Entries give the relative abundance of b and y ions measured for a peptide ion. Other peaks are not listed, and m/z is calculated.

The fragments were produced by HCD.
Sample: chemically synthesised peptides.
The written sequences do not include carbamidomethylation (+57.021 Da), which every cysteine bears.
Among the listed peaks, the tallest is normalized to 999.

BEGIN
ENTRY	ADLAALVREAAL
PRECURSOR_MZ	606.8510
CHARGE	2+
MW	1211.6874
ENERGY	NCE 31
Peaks
132.1019 | 270 y1
187.0713 | 130 b2
203.1390 | 220 y2
300.1554 | 639 b3
371.1925 | 290 b4
403.2187 | 20 y4
405.7452 | 30 b8(2+)
442.2296 | 180 b5
470.2665 | 70 b9(2+)
541.3036 | 30 b11(2+)
555.3137 | 80 b6
559.3198 | 260 y5
654.3821 | 30 b7
658.3882 | 589 y6
771.4723 | 559 y7
810.4832 | 60 b8
842.5094 | 999 y8
913.5466 | 569 y9
939.5258 | 110 b9
1010.5629 | 220 b10
1026.6306 | 60 y10
1081.6000 | 140 b11
END

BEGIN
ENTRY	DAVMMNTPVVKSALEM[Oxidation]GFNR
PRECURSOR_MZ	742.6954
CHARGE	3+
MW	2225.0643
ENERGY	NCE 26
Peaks
175.1190 | 77 y1
187.0713 | 307 b2
286.1397 | 538 b3
417.1802 | 154 b4
732.3874 | 461 y13(2+)
782.9113 | 154 y14(2+)
839.9327 | 461 y15(2+)
882.4138 | 77 y7
905.4529 | 615 y16(2+)
970.9732 | 999 y17(2+)
1020.5074 | 77 y18(2+)
END

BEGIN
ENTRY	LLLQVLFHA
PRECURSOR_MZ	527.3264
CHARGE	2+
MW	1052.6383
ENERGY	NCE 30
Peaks
227.1139 | 450 y2
227.1754 | 999 b2
374.1823 | 270 y3
414.2423 | 160 y7(2+)
487.2664 | 310 y4
586.3348 | 480 y5
714.3933 | 370 y6
827.4774 | 829 y7
940.5615 | 200 y8
END

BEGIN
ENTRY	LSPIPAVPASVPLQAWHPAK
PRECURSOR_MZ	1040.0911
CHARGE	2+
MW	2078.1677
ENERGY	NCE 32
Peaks
147.1128 | 20 y1
298.1761 | 120 b3
315.2027 | 110 y3
411.2602 | 90 b4
452.2616 | 60 y4
579.3501 | 70 b6
638.3409 | 50 y5
678.4185 | 100 b7
701.3855 | 160 y13(2+)
709.3780 | 30 y6
834.9647 | 100 y16(2+)
1047.5735 | 330 y9
1146.6418 | 30 y10
1233.6738 | 30 y11
1304.7109 | 40 y12
1401.7638 | 999 y13
1500.8322 | 40 y14
1571.8693 | 30 y15
1668.9220 | 290 y16
END

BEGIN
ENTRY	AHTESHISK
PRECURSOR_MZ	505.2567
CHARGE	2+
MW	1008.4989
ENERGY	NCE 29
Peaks
147.1128 | 90 y1
209.1033 | 999 b2
234.1448 | 350 y2
310.1510 | 100 b3
332.1459 | 40 b6(2+)
347.2289 | 120 y3
388.6879 | 40 b7(2+)
432.2039 | 110 b8(2+)
469.7382 | 380 y8(2+)
484.2878 | 30 y4
571.3198 | 120 y5
663.2845 | 150 b6
700.3624 | 140 y6
776.3686 | 110 b7
801.4101 | 919 y7
END

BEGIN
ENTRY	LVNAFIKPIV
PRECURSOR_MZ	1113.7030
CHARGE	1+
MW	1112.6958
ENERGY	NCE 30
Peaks
213.1598 | 90 b2
327.2027 | 400 b3
328.2231 | 300 y3
398.2398 | 979 b4
456.3181 | 649 y4
545.3082 | 999 b5
569.4021 | 100 y5
658.3923 | 350 b6
716.4705 | 50 y6
786.4872 | 40 b7
883.5400 | 110 b8
996.6241 | 100 b9
END

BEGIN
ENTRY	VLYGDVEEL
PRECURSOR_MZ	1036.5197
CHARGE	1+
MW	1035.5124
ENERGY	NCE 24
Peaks
213.1598 | 70 b2
376.2231 | 30 b3
390.1871 | 50 y3
433.2445 | 50 b4
489.2555 | 40 y4
548.2715 | 470 b5
647.3399 | 719 b6
661.3039 | 170 y6
776.3825 | 699 b7
824.3672 | 639 y7
905.4251 | 999 b8
937.4513 | 50 y8
END

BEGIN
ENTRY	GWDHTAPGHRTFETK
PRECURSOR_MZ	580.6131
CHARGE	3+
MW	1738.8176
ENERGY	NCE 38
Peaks
147.1128 | 999 y1
244.1080 | 370 b2
248.1605 | 729 y2
359.1350 | 50 b3
459.7432 | 40 y7(2+)
488.2540 | 40 y8(2+)
496.1939 | 140 b4
524.2715 | 30 y4
536.7803 | 490 y9(2+)
558.2601 | 60 b10(2+)
572.2989 | 270 y10(2+)
597.2416 | 150 b5
608.7839 | 50 b11(2+)
622.8228 | 100 y11(2+)
668.2787 | 130 b6
682.3182 | 260 b12(2+)
691.3522 | 80 y12(2+)
746.8395 | 80 b13(2+)
748.8657 | 70 y13(2+)
781.4203 | 80 y6
918.4792 | 50 y7
975.5007 | 100 y8
1072.5535 | 470 y9
1143.5906 | 110 y10
1244.6382 | 100 y11
END

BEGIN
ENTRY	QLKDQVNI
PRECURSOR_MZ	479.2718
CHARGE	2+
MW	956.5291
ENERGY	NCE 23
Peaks
132.1019 | 410 y1
242.1499 | 130 b2
246.1448 | 999 y2
413.7245 | 460 b7(2+)
613.3304 | 120 b5
712.3988 | 689 b6
716.3937 | 360 y6
826.4418 | 340 b7
829.4778 | 70 y7
END

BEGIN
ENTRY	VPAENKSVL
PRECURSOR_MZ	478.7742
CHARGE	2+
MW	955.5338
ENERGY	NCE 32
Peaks
132.1019 | 100 y1
197.1284 | 70 b2
231.1703 | 50 y2
268.1656 | 20 b3
363.6927 | 150 b7(2+)
429.2400 | 999 y8(2+)
446.2973 | 40 y4
511.2511 | 10 b5
560.3402 | 70 y5
639.3461 | 30 b6
689.3828 | 120 y6
726.3781 | 110 b7
760.4199 | 240 y7
825.4465 | 10 b8
857.4727 | 120 y8
END

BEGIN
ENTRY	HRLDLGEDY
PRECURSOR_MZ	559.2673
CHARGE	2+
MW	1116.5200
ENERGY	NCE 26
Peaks
182.0812 | 190 y1
261.6428 | 30 b4(2+)
294.1673 | 70 b2
297.1081 | 290 y2
318.1848 | 30 b5(2+)
346.6956 | 40 b6(2+)
407.2514 | 20 b3
411.2169 | 280 b7(2+)
468.7303 | 999 b8(2+)
483.1722 | 20 y4
522.2783 | 140 b4
596.2562 | 30 y5
635.3624 | 120 b5
692.3839 | 100 b6
821.4265 | 360 b7
824.3672 | 30 y7
936.4534 | 290 b8
980.4683 | 40 y8
END

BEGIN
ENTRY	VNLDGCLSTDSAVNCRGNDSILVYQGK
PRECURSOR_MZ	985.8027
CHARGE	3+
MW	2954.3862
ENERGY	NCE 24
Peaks
147.1128 | 50 y1
204.1343 | 60 y2
214.1186 | 679 b2
327.2027 | 140 b3
332.1928 | 90 y3
442.2296 | 140 b4
495.2562 | 250 y4
499.2511 | 50 b5
594.3246 | 100 y5
659.2817 | 80 b6
707.4086 | 70 y6
772.3658 | 70 b7
812.3990 | 250 y14(2+)
859.3978 | 50 b8
861.9332 | 120 y15(2+)
897.4518 | 70 y16(2+)
910.4067 | 40 b17(2+)
940.9678 | 240 y17(2+)
998.4813 | 230 y18(2+)
1024.9417 | 40 b19(2+)
1049.0051 | 420 y19(2+)
1092.5211 | 999 y20(2+)
1124.9998 | 30 b21(2+)
1149.0631 | 480 y21(2+)
1181.5417 | 50 b22(2+)
1229.0785 | 230 y22(2+)
1257.5892 | 669 y23(2+)
1315.1027 | 589 y24(2+)
1371.6448 | 250 y25(2+)
END